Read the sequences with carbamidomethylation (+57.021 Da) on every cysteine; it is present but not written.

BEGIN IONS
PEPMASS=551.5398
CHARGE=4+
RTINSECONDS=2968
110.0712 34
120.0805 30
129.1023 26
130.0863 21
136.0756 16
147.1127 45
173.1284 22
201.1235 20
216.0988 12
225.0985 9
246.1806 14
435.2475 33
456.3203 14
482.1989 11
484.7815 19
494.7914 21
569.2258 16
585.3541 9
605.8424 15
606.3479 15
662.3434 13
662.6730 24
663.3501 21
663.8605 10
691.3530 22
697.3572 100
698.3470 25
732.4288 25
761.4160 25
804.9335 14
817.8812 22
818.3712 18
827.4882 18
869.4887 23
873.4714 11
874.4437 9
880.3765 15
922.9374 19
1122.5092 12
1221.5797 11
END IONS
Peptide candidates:
#1 ISQEHSPVDLEVHFEPLVK (confidence 99%)
Modified residues: none
Precursor mass error: -0.9 ppm
Bonds covered: 14 of 18
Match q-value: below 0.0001
Neutral mass: 2202.130 Da
Labelled peaks: y1 +K at 147.1127; y2 +V at 246.1806; y4 +PL at 456.3203; y5 +E at 585.3541; y6 +F at 732.4288; y7 +H at 869.4887; y7^2 at 435.2475; y8^2 +V at 484.7815; y10^2 +LE at 605.8424; y13^2 +PVD at 761.4160; y14^2 +S at 804.9335; y15^2 +H at 873.4714; y18^3 +SQE at 697.3572; b2 +IS at 201.1235; b16^2 at 922.9374; y1-H2O at 129.1023; y1-NH3 at 130.0863; a2 at 173.1284; internal-SQ at 216.0988; internal-HS at 225.0985; internal-SQEH at 482.1989; imm(H) at 110.0712; imm(F) at 120.0805; y10^2 iso1 at 606.3479

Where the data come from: The sample originates from Scophthalmus maximus. Recorded for this sample: material: liver lipid droplets; time: 48 hours post-injection; treatment: PBS injection (control). Digested with trypsin. Spectra were recorded on Q Exactive HF using HCD fragmentation.